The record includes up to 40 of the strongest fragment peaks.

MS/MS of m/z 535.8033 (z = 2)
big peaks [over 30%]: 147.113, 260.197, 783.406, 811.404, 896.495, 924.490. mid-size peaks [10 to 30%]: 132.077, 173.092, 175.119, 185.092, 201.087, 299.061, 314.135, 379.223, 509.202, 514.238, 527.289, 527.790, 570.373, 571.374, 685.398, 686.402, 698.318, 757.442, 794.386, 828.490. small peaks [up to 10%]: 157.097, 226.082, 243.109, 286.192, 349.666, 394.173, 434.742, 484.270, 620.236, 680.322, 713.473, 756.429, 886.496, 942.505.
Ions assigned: 147.113 y1 | 260.197 y2 | 713.473 y6 | 828.490 y7 | 243.109 b2 | 514.238 b4 | 698.318 b6 | 349.666 b6++ | 811.404 b7 | 924.490 b8 | 226.082 b2-NH3 | 794.386 b7-NH3 | 783.406 a7 | 896.495 a8 | 527.289 p-NH3++ | 157.097 PS-CO internal | 185.092 PS internal | 527.790 p-NH3++ 13C
Potential peptides:
1. NQDRPSLLK: 99%
Chemical formula: C45H79N15O15
Error: +3.8 ppm
Share of listed intensity explained: 59%
Bond coverage: 6 of 8
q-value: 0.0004
From protein: Ceramide synthase 2 (CERS2, Q96G23)
Taxon: Homo sapiens
Precursor neutral mass: 1069.592 Da
Residues the ladder does not order: N1-Q2, P5-S6

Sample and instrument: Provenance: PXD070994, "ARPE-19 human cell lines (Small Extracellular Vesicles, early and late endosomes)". Origin (species): Homo sapiens. The sample: strain: ARPE-19; material: late endosomes; genotype: wild type. Protease used: trypsin. The peptides were measured on Q Exactive HF.